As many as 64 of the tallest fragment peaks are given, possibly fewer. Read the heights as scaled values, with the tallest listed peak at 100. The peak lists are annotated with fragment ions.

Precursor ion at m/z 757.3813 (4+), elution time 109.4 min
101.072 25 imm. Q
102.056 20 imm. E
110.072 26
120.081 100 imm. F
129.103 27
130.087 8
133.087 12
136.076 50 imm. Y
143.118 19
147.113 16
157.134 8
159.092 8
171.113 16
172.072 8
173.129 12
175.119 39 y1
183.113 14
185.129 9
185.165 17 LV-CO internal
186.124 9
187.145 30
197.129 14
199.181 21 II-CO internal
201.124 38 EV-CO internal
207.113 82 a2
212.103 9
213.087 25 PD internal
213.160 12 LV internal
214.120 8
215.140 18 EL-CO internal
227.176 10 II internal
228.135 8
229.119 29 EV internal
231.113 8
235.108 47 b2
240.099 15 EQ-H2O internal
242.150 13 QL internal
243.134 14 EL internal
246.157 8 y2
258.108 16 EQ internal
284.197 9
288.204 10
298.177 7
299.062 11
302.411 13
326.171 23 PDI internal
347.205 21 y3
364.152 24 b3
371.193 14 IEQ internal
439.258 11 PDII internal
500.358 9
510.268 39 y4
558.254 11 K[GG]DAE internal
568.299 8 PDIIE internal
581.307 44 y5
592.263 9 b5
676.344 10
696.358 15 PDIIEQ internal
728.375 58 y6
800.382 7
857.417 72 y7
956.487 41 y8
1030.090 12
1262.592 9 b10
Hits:
1. SFEVELK[GG]DAEPDIIEQLVEFAYTAR: 0.99
Elemental formula: C136H208N32O46
Theoretical neutral mass: 3025.4920 Da
Error: +1.3 ppm
Explained intensity: 74%
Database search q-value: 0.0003
Taxon: Homo sapiens

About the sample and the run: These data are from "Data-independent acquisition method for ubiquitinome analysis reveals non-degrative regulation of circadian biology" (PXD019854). This one is from Homo sapiens. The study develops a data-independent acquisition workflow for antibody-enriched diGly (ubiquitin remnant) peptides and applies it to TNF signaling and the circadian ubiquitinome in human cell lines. Recorded for this sample: strain: U2OS; material: cells; treatment: MG132 (proteasome inhibitor); dose: 10 µM; time: 4 h; medium: DMEM with 10% fetal bovine serum; extract: diGly (K-ε-GG) antibody enrichment; fraction: pool P2. The digest was prepared with trypsin. Note that the data were acquired on Q Exactive with HCD fragmentation.